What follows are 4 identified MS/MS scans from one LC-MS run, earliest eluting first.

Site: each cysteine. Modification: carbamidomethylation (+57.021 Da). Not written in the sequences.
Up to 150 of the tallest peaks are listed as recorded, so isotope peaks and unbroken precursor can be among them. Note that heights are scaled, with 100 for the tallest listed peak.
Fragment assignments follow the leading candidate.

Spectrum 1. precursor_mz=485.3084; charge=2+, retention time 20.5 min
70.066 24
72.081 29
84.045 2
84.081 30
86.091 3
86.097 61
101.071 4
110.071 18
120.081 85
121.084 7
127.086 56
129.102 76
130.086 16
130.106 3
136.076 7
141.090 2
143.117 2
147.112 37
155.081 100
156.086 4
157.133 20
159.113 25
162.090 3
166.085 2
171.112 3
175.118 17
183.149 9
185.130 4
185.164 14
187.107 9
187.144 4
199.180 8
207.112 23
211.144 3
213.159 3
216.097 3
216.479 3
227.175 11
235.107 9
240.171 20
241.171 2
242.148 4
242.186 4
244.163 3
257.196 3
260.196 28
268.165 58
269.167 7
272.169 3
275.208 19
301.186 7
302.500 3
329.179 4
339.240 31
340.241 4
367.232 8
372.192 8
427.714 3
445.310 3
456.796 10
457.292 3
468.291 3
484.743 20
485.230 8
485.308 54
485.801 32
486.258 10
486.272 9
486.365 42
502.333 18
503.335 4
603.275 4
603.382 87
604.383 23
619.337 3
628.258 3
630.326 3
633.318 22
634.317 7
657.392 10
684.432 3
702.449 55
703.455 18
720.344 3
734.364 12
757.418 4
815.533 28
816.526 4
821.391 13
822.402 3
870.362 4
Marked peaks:
ion	m/z
y1	147.112
y2	275.208
y4	445.310
y5	502.333
y6	603.382
y7	702.449
y8	815.533
y9²⁺	456.796
b2	155.081
b3	268.165
b4	367.232
y1-H2O	129.102
y1-NH3	130.086
y2-H2O	257.196
y7-H2O	684.432
a2	127.086
a3	240.171
a4	339.240
precursor²⁺	485.308
internal-GI-CO	143.117
internal-GI	171.112
internal-PL-CO	183.149
internal-LV-CO	185.164
internal-PL	211.144
internal-LV	213.159
internal-TGG	216.097
internal-IK	242.186
internal-TGGI	329.179
imm(P)	70.066
imm(V)	72.081
imm(K-NH3)	84.081
imm(L/I)	86.097
y1-H2O M+1	130.106
b2 M+1	156.086
a3 M+1	241.171
b3 M+1	269.167
a4 M+1	340.241
y5 M+1	503.335
y6 M+1	604.383
y7 M+1	703.455
Match: GPLVTGGIKK
Certainty: very high
Mods: none | Mass error: +0.4 ppm

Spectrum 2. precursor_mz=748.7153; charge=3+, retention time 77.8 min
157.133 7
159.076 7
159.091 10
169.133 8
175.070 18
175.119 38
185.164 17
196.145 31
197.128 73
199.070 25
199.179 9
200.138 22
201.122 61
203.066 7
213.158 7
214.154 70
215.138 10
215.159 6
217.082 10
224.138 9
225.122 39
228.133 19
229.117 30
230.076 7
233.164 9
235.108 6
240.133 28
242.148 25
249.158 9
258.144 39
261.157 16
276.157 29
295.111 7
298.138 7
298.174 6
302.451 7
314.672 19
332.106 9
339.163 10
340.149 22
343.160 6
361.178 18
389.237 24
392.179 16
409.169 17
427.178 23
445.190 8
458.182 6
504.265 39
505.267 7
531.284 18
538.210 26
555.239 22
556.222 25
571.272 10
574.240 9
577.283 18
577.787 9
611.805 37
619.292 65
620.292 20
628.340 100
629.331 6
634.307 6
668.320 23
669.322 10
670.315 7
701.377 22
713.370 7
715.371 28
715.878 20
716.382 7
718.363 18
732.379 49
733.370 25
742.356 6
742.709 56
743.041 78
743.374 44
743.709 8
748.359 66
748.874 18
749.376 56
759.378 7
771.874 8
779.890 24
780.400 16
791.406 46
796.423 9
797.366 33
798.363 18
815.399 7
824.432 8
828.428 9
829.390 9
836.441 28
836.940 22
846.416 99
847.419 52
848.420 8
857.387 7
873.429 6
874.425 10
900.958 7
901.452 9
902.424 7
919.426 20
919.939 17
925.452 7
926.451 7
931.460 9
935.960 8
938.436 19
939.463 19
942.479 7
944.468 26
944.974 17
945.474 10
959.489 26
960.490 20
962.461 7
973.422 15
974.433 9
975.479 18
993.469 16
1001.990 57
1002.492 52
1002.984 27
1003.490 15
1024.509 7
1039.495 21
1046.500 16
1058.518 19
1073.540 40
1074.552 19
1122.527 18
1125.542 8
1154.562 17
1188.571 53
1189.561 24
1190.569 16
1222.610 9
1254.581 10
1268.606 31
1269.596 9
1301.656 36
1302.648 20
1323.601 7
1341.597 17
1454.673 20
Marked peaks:
ion	m/z
y2	276.157
y3	389.237
y4	504.265
y5	619.292
y6	732.379
y7	846.416
y8	959.489
y9	1073.540
y10	1188.571
y11	1301.656
y12²⁺	715.371
y13²⁺	779.890
y14²⁺	836.441
y15²⁺	900.958
y16²⁺	944.468
y17²⁺	1001.990
y18²⁺	1058.518
b2	242.148
y2-H2O	258.144
y7-NH3	829.390
y8-NH3	942.479
y16-NH3²⁺	935.960
y17-NH3²⁺	993.469
b2-H2O	224.138
b2-NH3	225.122
b3-H2O	339.163
b3-NH3	340.149
b4-NH3	427.178
b5-H2O	555.239
b5-NH3	556.222
b6-H2O	668.320
b7-H2O	797.366
b8-H2O	925.452
b10-NH3	1154.562
b10-H2O²⁺	577.283
b11-NH3	1268.606
b11-H2O²⁺	634.307
b16-H2O²⁺	919.426
b16-NH3²⁺	919.939
a2	214.154
precursor-H2O³⁺	742.709
internal-DS-CO	175.070
internal-SE-H2O	199.070
internal-NL-CO	200.138
internal-LD-CO	201.122
internal-DS	203.066
internal-SE	217.082
internal-NL	228.133
internal-LD	229.117
internal-DN	230.076
internal-DSE	332.106
internal-LDN	343.160
internal-LDSE	445.190
a2 M+1	215.159
y4 M+1	505.267
b10-H2O²⁺ M+1	577.787
y5 M+1	620.292
b6-H2O M+1	669.322
y12²⁺ M+1	715.878
y12²⁺ M+2	716.382
precursor-H2O³⁺ M+1	743.041
precursor-H2O³⁺ M+2	743.374
precursor-H2O³⁺ M+3	743.709
b7-H2O M+1	798.363
y14²⁺ M+1	836.940
y7 M+1	847.419
y7 M+2	848.420
y15²⁺ M+1	901.452
b8-H2O M+1	926.451
y16²⁺ M+1	944.974
y16²⁺ M+2	945.474
y8 M+1	960.490
y17²⁺ M+1	1002.492
y9 M+1	1074.552
y11 M+1	1302.648
Match: QLDSEIEKLDNLNIDDIEK
Certainty: very high
Mods: none | Mass error: +3.2 ppm

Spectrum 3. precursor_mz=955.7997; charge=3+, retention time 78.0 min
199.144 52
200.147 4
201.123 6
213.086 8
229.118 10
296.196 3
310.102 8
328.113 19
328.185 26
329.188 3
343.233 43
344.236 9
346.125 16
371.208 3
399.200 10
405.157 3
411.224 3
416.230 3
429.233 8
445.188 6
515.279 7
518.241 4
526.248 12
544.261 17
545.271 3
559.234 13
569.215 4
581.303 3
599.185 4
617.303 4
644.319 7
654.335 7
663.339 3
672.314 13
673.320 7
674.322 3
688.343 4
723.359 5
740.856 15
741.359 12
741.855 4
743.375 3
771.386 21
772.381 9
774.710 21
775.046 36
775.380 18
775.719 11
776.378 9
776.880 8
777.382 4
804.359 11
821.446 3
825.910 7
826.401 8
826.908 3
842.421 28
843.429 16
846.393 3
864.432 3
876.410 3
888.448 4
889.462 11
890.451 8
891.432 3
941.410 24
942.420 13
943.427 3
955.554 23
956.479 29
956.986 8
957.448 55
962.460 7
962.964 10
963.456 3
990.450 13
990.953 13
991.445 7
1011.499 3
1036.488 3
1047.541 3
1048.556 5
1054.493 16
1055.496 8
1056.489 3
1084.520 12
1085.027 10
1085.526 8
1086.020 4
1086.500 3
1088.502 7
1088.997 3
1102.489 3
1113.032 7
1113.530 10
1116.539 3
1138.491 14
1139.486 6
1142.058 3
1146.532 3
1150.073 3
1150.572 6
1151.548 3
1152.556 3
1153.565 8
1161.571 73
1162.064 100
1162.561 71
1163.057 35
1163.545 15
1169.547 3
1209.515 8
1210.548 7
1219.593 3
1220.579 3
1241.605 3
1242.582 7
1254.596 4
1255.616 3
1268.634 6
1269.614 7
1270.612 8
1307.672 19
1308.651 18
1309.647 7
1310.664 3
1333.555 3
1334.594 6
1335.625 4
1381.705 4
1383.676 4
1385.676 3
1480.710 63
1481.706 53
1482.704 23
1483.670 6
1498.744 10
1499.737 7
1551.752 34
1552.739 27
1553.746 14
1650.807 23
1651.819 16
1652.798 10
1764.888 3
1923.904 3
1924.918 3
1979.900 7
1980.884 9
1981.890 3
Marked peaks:
ion	m/z
y3	343.233
y5	515.279
y6	644.319
y7	804.359
y8	941.410
y9	1054.493
y10	1153.565
y11	1254.596
y12	1383.676
y13	1480.710
y13²⁺	740.856
y14	1551.752
y15	1650.807
y15²⁺	825.910
y17	1923.904
y17²⁺	962.460
y19²⁺	1084.520
y20²⁺	1113.032
y21²⁺	1161.571
y23²⁺	1269.614
b2	199.144
b3	328.185
b4	429.233
b5	544.261
b10	1102.489
b13	1385.676
y9-H2O	1036.488
y22-NH3²⁺	1210.548
b4-H2O	411.224
b5-H2O	526.248
internal-TV	201.123
internal-DP	213.086
internal-VE	229.118
internal-ETD-H2O	328.113
internal-ETD	346.125
internal-PGPF	399.200
internal-PFC	405.157
internal-PFCI	518.241
internal-PGPFC	559.234
internal-PGPFCI	672.314
internal-PFCIVA	688.343
b2 M+1	200.147
b3 M+1	329.188
y3 M+1	344.236
internal-PGPFCI M+1	673.320
internal-PGPFCI M+2	674.322
y13²⁺ M+1	741.359
y13²⁺ M+2	741.855
y8 M+1	942.420
y8 M+2	943.427
y17²⁺ M+1	962.964
y9 M+1	1055.496
y19²⁺ M+1	1085.027
y19²⁺ M+2	1085.526
y19²⁺ M+3	1086.020
y20²⁺ M+1	1113.530
y21²⁺ M+1	1162.064
y21²⁺ M+2	1162.561
y21²⁺ M+3	1163.057
y13 M+1	1481.706
y13 M+2	1482.704
y15 M+1	1651.819
y17 M+1	1924.918
Match: VVETDPGPFCIVAPETVIHCEGDPVK
Certainty: very high
Mods: only the fixed ones | Mass error: +1.7 ppm

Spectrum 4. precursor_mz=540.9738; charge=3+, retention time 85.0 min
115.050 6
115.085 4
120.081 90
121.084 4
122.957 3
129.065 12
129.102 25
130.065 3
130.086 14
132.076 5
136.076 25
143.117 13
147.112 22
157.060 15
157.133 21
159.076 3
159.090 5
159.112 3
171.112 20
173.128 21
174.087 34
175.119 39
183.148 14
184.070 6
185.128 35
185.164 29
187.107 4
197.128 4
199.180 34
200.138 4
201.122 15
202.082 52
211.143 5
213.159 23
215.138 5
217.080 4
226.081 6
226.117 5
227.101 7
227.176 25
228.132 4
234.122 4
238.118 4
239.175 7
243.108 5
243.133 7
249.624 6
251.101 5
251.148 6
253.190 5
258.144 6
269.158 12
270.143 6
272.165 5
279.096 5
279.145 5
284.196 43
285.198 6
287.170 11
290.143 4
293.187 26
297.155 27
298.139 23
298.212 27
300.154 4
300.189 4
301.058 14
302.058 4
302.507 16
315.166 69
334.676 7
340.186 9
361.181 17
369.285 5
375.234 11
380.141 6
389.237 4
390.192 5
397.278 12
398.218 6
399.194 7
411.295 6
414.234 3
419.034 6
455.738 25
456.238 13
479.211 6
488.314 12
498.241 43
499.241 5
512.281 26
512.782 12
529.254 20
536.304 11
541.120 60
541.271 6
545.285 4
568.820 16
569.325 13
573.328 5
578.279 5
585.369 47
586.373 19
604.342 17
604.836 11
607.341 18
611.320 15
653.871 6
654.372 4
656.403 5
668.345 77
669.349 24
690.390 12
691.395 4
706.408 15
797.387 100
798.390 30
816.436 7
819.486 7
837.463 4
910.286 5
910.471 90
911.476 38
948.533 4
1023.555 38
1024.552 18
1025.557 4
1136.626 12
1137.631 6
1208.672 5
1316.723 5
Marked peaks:
ion	m/z
y1	175.119
y2	290.143
y3	361.181
y4	498.241
y4²⁺	249.624
y5	611.320
y6	668.345
y6²⁺	334.676
y7	797.387
y7²⁺	399.194
y8	910.471
y8²⁺	455.738
y9	1023.555
y9²⁺	512.281
y10	1136.626
y10²⁺	568.820
y11²⁺	604.342
y12²⁺	653.871
b2	202.082
b3	315.166
b4	414.234
y7-H2O²⁺	390.192
b2-H2O	184.070
b3-H2O	297.155
b3-NH3	298.139
a2	174.087
a3	287.170
internal-VA-CO	143.117
internal-AL-CO	157.133
internal-VA	171.112
internal-SL-CO	173.128
internal-AL	185.128
internal-LV-CO	185.164
internal-LL-CO	199.180
internal-SL	201.122
internal-LV	213.159
internal-LE-CO	215.138
internal-LL	227.176
internal-LE	243.133
internal-IH	251.148
internal-LVA	284.196
internal-ALL	298.212
internal-LEG	300.154
internal-SLV	300.189
internal-LVAL	397.278
internal-ALLL	411.295
internal-LVA M+1	285.198
y8²⁺ M+1	456.238
y4 M+1	499.241
y9²⁺ M+1	512.782
y10²⁺ M+1	569.325
y12²⁺ M+1	654.372
y6 M+1	669.349
y7 M+1	798.390
y8 M+1	911.476
y9 M+1	1024.552
y9 M+2	1025.557
y10 M+1	1137.631
Match: NSLVALLLEGIHADR
Certainty: very high
Mods: none | Mass error: +0.0 ppm
Apparently also in the isolation window: VSEYVPEIVAFIEK/3 at m/z 541.63, with y1 147.112, b2 187.107, y3 389.237, b4 479.211, y4 536.304, b5 578.279, y5 607.341, y6 706.408, y8 948.533

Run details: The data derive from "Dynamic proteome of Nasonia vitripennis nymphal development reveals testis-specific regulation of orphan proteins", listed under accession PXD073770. The specimen is from Nasonia vitripennis. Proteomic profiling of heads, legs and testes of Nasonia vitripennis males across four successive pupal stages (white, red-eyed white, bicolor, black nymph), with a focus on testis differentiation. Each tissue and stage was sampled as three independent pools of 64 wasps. Cleavage enzyme: trypsin. Data acquired on Q Exactive HF.